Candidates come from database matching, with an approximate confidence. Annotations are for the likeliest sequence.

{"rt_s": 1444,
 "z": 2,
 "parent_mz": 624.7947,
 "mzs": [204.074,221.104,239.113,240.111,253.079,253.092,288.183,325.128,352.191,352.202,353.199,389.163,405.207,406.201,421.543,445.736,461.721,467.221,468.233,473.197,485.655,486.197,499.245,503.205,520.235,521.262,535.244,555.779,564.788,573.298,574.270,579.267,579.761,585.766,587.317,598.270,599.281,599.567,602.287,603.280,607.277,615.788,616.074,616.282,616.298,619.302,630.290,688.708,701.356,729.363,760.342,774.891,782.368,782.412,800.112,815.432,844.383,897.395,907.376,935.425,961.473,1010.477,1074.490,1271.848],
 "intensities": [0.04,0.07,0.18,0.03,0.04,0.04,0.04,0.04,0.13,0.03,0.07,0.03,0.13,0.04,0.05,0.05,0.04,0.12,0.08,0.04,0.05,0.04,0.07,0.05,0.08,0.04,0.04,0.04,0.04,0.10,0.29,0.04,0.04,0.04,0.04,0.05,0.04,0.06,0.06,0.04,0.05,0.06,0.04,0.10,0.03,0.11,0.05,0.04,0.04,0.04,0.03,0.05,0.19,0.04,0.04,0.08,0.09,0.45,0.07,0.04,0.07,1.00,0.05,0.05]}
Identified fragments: 405.207 [y3 +TER]; 520.235 [y4 +D]; 619.302 [y5 +V]; 782.368 [y6 +Y]; 897.395 [y7 +D]; 1010.477 [y8 +L]; 574.270 [y9²⁺ +H]; 239.113 [b2 +TH]; 352.202 [b3 +L]; 467.221 [b4 +D]; 630.290 [b5 +Y]; 729.363 [b6 +V]; 844.383 [b7 +D]; 1074.490 [b9 +TE]; 503.205 [y4-NH3]; 602.287 [y5-NH3]; 221.104 [b2-H2O]; 701.356 [a6]; 615.788 [prec-H2O²⁺]; 616.282 [prec-NH3²⁺]
Peptide call: THLDYVDTER
Confidence: 0.99
Calculated monoisotopic mass: 1247.5782 Da; Matched intensity: 60%; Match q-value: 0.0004; From protein: Exportin-1 (XPO1, O14980); Residues whose order the peaks leave open: T8-E9

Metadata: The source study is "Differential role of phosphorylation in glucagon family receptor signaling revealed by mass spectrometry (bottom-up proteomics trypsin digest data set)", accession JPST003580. The analysed material came from Homo sapiens. Sample conditions: strain: FreeStyle 293-F; material: cells; treatment: glucagon (1-29); dose: 1 µM; time: 10 min. The digesting enzyme was trypsin.